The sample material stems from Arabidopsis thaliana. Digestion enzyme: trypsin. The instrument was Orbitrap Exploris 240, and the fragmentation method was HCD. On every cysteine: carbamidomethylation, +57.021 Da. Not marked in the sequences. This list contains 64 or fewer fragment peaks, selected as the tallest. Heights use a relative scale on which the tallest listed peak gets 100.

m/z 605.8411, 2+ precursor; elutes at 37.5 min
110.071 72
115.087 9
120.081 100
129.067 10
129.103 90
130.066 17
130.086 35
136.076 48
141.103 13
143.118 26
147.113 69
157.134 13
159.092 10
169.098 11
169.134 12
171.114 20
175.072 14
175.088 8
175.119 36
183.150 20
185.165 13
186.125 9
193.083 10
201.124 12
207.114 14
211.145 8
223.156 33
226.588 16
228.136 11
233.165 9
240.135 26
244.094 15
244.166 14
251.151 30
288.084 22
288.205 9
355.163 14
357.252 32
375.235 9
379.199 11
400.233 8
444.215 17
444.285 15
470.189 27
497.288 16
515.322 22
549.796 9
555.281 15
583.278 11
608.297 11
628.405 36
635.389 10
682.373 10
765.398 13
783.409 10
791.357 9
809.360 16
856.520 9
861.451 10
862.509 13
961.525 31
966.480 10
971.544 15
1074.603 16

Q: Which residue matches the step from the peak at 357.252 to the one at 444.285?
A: The gap comes to 87.033. The residue that fits is serine (S), residue mass 87.032.

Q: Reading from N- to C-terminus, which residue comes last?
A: Lysine, K.

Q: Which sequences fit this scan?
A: [-17.0265]-QKDDILASPIK
Confidence: near certain, 99%

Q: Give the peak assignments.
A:
| m/z | ion |
|---|---|
| 129.103 | y1-18 |
| 130.086 | y1-17 |
| 147.113 | y1 |
| 240.135 | b2 |
| 355.163 | b3 |
| 357.252 | y3 |
| 444.285 | y4 |
| 470.189 | b4 |
| 515.322 | y5 |
| 555.281 | a5 |
| 583.278 | b5 |
| 628.405 | y6 |
| 856.520 | y8 |
| 971.544 | y9 |

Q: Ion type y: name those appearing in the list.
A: y1, y3, y4, y5, y6, y8 and y9.